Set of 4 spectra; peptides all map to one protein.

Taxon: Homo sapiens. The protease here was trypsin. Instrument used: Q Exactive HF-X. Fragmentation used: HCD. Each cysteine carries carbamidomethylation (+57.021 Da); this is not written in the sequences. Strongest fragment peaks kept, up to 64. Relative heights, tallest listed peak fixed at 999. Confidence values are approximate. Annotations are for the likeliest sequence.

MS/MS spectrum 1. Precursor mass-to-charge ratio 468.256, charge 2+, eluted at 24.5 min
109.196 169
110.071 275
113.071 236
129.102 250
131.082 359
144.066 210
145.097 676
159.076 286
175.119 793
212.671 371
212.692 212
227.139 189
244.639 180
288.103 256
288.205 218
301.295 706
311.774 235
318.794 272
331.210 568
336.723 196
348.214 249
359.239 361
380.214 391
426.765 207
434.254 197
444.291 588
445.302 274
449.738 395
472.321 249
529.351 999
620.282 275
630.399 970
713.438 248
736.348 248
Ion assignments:
- 175.12: y1
- 288.21: y2
- 359.24: y3
- 472.32: y4
- 529.35: y5
- 630.40: y6
- 159.08: b2
- 380.21: y7-H2O^2+
- 288.10: b3-H2O
- 131.08: a2
Sequence: GTM(ox)TGLALR
Est. probability: 99%

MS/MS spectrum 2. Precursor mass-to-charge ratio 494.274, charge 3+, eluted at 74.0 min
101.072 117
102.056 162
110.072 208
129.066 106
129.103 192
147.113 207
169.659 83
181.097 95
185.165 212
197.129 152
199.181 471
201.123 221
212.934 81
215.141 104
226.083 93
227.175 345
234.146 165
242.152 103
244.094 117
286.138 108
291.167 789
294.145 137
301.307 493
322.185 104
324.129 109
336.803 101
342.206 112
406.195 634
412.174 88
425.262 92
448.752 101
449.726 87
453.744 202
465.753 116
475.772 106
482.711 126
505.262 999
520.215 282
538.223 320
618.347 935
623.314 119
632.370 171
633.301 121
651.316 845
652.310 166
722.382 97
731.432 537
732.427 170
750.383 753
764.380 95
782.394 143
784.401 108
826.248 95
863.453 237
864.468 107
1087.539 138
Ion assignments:
- 147.11: y1
- 234.15: y2
- 291.17: y3
- 406.20: y4
- 505.26: y5
- 618.35: y6
- 731.43: y7
- 324.13: b3
- 538.22: b5
- 651.32: b6
- 750.38: b7
- 863.45: b8
- 129.10: y1-H2O
- 520.22: b5-H2O
- 633.30: b6-H2O
- 102.06: a1
- 623.31: a6
- 722.38: a7
- 199.18: int(LL-CO)
- 227.18: int(LL)
- 110.07: imm H
Sequence: EGHVDLVLLVDGSK
Est. probability: 99%

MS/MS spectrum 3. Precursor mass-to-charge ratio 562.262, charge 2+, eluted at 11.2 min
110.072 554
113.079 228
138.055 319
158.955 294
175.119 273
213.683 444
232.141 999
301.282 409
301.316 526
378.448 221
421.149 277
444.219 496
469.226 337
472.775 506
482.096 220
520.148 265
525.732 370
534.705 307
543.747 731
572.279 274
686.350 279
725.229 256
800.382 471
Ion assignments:
- 175.12: y1
- 232.14: y2
- 444.22: y4
- 572.28: y5
- 800.38: y7
- 469.23: y8^2+
- 421.15: b4-H2O
- 110.07: imm H
Sequence: EGHDLQPDGR
Est. probability: 99%

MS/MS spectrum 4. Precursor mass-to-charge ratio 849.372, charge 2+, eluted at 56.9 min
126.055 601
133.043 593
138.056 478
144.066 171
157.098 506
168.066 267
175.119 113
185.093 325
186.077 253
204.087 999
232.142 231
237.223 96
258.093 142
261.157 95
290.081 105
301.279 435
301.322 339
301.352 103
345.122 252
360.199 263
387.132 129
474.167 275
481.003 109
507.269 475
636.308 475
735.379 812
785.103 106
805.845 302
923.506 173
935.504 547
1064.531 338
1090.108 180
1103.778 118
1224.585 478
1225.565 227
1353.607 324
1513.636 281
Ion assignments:
- 175.12: y1
- 232.14: y2
- 360.20: y3
- 507.27: y4
- 636.31: y5
- 735.38: y6
- 935.50: y8
- 1064.53: y9
- 1224.59: y10
- 1353.61: y11
- 1513.64: y12
- 805.85: y13^2+
- 185.09: b2
- 345.12: b3
- 474.17: b4
- 157.10: a2
- 258.09: int(PC)
- 290.08: int(CE)
- 387.13: int(PCE)
- 133.04: imm C(cam)
Sequence: SPCECESLVEFQGR
Est. probability: 99%

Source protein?
Matrilin-4 (MATN4, O95460).

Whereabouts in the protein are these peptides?
EGHDLQPDGR (325-334), EGHVDLVLLVDGSK (382-395), GTMTGLALR (462-470), SPCECESLVEFQGR (579-592).

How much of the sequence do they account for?
Coverage 8% (47/622 residues).